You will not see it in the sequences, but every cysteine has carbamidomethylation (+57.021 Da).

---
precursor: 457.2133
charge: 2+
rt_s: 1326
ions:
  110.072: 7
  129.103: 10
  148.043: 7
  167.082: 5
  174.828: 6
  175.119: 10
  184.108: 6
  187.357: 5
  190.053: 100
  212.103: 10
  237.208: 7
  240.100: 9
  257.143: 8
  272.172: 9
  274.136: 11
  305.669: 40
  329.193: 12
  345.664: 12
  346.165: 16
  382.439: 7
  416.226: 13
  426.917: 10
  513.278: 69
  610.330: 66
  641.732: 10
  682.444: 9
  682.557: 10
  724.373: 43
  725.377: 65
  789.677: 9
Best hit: [Acetyl]-M[Oxidation]NPPSGPR (0.99)
Molecular formula: C37H60N12O13S
Precursor error: -0.3 ppm
Cleavages seen: 7 of 7
Source protein: Melanopsin (OPN4, Q9UHM6)
Taxon: Homo sapiens
Observed mass: 912.412 Da
Residues whose order the peaks leave open: none
Assigned peaks:
b(1) 190.053
y(5) 513.278
y(6) 610.330
y(7) 724.373
y(6)(2+) 305.669
y(4) 416.226
y(3) 329.193
y(1) 175.119
internal NP 212.103
b(2)-CH4SO 240.100
y(2) 272.172
y(5)(2+) 257.143
internal NP-CO 184.108

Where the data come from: The origin of the sample is Homo sapiens. The proteins had been digested by trypsin. Fragmented using HCD.